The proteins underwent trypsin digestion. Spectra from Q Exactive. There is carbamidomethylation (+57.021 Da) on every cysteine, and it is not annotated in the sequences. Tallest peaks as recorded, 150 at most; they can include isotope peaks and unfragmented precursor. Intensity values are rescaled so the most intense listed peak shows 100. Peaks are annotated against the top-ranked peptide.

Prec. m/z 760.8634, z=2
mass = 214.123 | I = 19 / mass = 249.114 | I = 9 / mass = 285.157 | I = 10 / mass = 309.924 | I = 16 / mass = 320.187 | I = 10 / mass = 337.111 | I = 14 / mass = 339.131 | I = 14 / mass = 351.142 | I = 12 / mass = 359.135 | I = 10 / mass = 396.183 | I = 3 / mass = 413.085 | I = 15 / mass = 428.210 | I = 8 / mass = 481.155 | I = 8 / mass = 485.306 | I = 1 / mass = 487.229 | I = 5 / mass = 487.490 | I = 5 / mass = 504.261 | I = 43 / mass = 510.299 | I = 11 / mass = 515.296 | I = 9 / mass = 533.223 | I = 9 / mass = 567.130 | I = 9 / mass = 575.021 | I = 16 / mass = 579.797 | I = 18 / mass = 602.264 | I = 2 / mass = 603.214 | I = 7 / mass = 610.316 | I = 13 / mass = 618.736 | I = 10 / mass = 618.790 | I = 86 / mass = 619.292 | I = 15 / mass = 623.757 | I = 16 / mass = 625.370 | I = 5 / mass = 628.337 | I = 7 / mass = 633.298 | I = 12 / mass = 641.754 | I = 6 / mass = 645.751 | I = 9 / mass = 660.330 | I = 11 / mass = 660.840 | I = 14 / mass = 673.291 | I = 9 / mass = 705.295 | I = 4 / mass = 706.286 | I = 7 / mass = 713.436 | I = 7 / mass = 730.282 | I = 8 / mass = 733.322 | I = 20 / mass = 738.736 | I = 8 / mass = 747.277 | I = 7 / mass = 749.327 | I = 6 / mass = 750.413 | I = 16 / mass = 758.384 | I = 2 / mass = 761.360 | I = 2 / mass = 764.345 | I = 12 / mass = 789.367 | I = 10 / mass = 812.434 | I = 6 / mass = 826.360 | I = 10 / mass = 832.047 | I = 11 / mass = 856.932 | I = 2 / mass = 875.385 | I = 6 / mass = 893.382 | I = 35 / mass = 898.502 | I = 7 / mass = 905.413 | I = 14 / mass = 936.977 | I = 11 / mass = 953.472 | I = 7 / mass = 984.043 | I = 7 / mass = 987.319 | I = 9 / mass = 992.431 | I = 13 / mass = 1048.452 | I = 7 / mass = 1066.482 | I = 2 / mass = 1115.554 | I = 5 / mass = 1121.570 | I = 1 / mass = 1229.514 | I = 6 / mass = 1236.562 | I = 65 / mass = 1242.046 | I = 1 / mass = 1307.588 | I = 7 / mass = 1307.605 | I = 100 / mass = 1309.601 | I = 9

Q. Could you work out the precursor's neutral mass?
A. By the relation M = (m/z − 1.00728) × 2, M is 1519.712 Da.

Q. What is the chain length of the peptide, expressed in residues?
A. 13 amino acid residues.

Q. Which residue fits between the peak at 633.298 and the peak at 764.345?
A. The two peaks differ by 131.047; this matches methionine (M), residue mass 131.040.

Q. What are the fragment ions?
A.
ion	m/z
y4	504.26
y5 +E	633.30
y6 +M	764.35
y7 +E	893.38
y8 +V	992.43
y10 +PF	1236.56
y10++	618.79
y11 +A	1307.61
b3 +NVA	285.16
b6 +PFV	628.34
y4-NH3	487.23
y7-H2O	875.39
PFVEME internal	733.32
y10++ isotope	619.29

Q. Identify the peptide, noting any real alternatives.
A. NVAPFVEMEWGNK
Confidence in the match: near certain